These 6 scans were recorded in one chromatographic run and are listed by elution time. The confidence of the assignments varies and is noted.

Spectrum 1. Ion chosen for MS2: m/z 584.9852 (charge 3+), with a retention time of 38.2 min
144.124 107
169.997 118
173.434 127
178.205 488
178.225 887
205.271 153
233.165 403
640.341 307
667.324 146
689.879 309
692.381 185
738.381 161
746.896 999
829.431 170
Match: FINVK[GG]AHHFQK[GG]R (40%); alternatively another sequence or form (60%)
Fragment ions:
y4+	692.381
y5+	829.431
y8++	640.341
y9++	689.879
y10++	746.896
y10-NH3++	738.381
a2+	233.165

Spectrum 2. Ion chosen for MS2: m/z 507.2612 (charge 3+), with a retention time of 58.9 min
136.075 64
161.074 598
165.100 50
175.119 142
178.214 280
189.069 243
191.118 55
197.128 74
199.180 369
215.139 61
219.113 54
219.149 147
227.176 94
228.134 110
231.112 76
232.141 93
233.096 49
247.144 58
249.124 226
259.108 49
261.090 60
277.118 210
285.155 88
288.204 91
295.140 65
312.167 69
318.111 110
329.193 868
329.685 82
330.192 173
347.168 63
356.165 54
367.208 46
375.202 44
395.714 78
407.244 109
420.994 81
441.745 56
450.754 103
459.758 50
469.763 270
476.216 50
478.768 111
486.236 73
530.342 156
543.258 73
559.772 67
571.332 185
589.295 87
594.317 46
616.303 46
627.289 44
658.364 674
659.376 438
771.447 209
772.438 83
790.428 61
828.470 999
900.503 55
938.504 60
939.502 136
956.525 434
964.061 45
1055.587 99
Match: GMEFVQGLSK[GG]PGR (99%)
Molecular formula: C65H106N20O20S
Mass error: +0.3 ppm
Intensity explained: 65%
Species: Homo sapiens
Fragment ions:
y1+	175.119
y2+	232.141
y3+	329.193
y3++	165.100
y4+	571.332
y5+	658.364
y5++	329.685
y6+	771.447
y7+	828.470
y8+	956.525
y8++	478.768
y9+	1055.587
b2+	189.069
b3+	318.111
y3-NH3+	312.167
y8-NH3+	939.502
y8-H2O++	469.763
a2+	161.074
int. FV-CO	219.149
int. VQ	228.134
int. ME-CO	233.096
int. FV	247.144
int. EF-CO	249.124
int. EF-H2O	259.108
int. ME	261.090
int. EF	277.118
int. VQG	285.155
int. FVQ	375.202

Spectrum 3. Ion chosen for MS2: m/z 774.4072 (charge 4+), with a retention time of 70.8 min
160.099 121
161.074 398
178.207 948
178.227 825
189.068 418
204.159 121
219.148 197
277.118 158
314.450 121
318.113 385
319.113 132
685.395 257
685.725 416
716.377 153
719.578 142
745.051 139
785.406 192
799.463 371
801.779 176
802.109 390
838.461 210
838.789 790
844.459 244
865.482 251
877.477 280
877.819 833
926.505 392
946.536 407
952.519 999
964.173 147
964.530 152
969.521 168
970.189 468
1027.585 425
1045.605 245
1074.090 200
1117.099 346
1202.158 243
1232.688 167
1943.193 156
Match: GMEFVQGLSK[GG]PGRPHQWVFPK[GG]DVVK (25%); alternatively GMEFVQGLSK[GG]PGRPHQWVFPKDVVK[GG] (15%); alternatively another sequence or form (60%)
Fragment ions, assuming the first:
y6+	799.463
y7+	946.536
y8+	1045.605
y15++	952.519
y17++	1117.099
y19++	1202.158
y19+++	801.779
y20+++	844.459
y21+++	877.477
y22+++	926.505
y23+++	969.521
b2+	189.068
b3+	318.113
y5-NH3+	685.395
y8-H2O+	1027.585
a2+	161.074
int. EF	277.118
y19+++ 13C	802.109
y21+++ 13C	877.819

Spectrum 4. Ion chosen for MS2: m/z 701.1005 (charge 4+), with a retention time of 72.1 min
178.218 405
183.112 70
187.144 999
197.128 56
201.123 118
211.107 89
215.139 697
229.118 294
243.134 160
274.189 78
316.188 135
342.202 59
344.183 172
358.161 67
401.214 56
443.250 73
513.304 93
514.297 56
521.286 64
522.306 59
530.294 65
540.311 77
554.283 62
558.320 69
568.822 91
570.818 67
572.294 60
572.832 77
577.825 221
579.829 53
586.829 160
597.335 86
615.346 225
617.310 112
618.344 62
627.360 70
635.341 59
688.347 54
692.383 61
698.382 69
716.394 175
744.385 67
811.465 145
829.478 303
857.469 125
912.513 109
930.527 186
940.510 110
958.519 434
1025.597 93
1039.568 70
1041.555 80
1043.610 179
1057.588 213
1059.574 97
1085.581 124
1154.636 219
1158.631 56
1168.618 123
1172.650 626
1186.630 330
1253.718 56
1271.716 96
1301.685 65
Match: no confident match

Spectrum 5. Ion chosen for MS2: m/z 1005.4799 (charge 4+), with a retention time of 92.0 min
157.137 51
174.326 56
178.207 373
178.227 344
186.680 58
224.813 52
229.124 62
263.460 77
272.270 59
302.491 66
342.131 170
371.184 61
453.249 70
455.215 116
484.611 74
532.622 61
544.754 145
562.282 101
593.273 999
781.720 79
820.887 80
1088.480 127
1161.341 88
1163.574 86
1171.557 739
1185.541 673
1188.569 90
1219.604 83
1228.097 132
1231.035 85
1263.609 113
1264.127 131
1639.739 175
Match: unknown

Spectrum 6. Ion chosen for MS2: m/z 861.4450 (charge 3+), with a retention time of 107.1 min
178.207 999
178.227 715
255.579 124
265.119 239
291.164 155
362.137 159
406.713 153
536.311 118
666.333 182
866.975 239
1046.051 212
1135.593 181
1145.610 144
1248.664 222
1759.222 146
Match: EYSLEEVK[GG]ELLNK[GG]LMLMSGK (25%); alternatively another sequence or form (75%)
Fragment ions:
y3+	291.164
y6+	666.333
y9+	1135.593
y10+	1248.664
y13++	866.975
y18++	1145.610
b3-H2O+	362.137
a2+	265.119

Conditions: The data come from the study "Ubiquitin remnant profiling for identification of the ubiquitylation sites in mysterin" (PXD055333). The sample was sourced from Homo sapiens. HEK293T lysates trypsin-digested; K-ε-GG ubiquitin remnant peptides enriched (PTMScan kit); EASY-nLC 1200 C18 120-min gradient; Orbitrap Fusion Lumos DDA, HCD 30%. Sample details: strain: HEK293T; material: cells; genotype: mysterin RING finger and RZ finger mutant (H4014N/H4509A) overexpression; extract: K-ε-GG ubiquitin remnant peptide enrichment. Enzymatic digestion was performed using trypsin. The instrument was Orbitrap Fusion Lumos, and the fragmentation method was HCD.